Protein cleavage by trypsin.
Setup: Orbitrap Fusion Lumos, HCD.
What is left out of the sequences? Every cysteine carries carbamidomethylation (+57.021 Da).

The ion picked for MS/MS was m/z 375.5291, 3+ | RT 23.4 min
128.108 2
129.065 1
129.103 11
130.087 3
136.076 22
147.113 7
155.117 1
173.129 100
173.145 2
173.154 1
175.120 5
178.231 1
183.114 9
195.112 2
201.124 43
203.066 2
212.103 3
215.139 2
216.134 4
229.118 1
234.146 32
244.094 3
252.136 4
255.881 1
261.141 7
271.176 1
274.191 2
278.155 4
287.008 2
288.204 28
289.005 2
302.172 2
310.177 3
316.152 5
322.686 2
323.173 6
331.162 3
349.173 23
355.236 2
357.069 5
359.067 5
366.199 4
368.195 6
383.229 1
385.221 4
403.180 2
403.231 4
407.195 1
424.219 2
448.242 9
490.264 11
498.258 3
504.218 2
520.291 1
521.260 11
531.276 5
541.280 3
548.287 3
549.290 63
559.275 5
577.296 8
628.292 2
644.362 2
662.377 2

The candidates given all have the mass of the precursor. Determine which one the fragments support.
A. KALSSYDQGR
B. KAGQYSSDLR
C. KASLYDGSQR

Answer: B, KAGQYSSDLR.

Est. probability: 99%
Assigned peaks: 136.08 -> immonium Y, 175.12 -> y1, 183.11 -> b2-NH3, 271.18 -> y2-NH3, 288.20 -> y2, 316.15 -> internal SDL, 368.20 -> b4-NH3, 385.22 -> b4, 403.23 -> y3, 490.26 -> y4, 520.29 -> a5, 548.29 -> b5, 577.30 -> y5